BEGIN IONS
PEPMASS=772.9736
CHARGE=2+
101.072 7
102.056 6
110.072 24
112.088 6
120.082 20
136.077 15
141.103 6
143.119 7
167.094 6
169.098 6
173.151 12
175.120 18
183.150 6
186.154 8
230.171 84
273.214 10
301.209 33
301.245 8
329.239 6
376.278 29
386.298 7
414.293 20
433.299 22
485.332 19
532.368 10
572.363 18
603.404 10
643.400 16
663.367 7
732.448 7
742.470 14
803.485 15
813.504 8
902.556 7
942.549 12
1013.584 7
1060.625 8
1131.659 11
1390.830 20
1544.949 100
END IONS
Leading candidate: [TMT6plex]-AIASAVAEAVGK[TMT6plex] (99%)
Modified residues: a TMT 6/10/11-plex tag on the N-terminus and a TMT 6/10/11-plex tag on K12
Chemical formula: C63[13C]8H123N15[15N]2O20
Theoretical neutral mass: 1543.9339 Da
Mass error: -0.8 ppm
Cleavages seen: 11 of 11
Source protein: Pyrroline-5-carboxylate reductase (proC, Q0K740)
Location: 149-160
Neutral mass: 1543.933 Da
Order not shown by the fragments: none
Peak assignments:
  102.056 immonium E
  230.171 whole tag
  273.214 a1
  301.209 b1
  376.278 y1
  386.298 a2
  414.293 b2
  433.299 y2
  485.332 b3
  532.368 y3
  572.363 b4
  603.404 y4
  643.400 b5
  732.448 y5
  742.470 b6
  803.485 y6
  813.504 b7
  902.556 y7
  942.549 b8
  1013.584 b9
  1060.625 y9
  1131.659 y10
  1544.949 prec

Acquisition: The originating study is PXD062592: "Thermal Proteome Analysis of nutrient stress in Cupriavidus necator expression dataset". Derived from Cupriavidus necator H16. Sample details: strain: H16; material: cells. Protein digestion was performed with trypsin. Note that the instrument was Q Exactive. Processing: isotope clusters collapsed and converted to charge 1; other peaks left as measured.